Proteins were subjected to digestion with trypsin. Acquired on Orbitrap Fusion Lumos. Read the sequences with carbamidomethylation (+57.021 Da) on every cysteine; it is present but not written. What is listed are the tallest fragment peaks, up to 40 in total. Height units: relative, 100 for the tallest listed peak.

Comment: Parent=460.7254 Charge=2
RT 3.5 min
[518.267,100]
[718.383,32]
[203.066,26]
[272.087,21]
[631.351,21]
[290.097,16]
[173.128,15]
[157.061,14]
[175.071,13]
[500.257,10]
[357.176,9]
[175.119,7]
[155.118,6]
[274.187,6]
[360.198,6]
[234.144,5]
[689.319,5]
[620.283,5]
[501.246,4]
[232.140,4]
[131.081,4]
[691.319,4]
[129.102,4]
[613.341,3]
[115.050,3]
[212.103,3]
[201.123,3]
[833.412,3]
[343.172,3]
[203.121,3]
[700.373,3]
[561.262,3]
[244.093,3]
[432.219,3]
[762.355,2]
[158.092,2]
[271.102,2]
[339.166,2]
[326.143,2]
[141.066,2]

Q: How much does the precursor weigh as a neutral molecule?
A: 919.436 Da, found by subtracting 1.00728 from the m/z and multiplying the difference by 2.

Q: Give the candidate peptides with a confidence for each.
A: SDSLGTQGR
Estimated confidence: 99%

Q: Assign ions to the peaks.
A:
- y1-NH3, 158.092
- int. SL-CO, 173.128
- a2, 175.071
- y1, 175.119
- int. SL, 201.123
- b2, 203.066
- y2, 232.140
- b3-H2O, 272.087
- b3, 290.097
- y3-NH3, 343.172
- y3, 360.198
- y5-H2O, 500.257
- y5-NH3, 501.246
- y5, 518.267
- y6-H2O, 613.341
- y6, 631.351
- y7-H2O, 700.373
- y7, 718.383
- y8, 833.412

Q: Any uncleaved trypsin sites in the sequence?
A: No missed sites.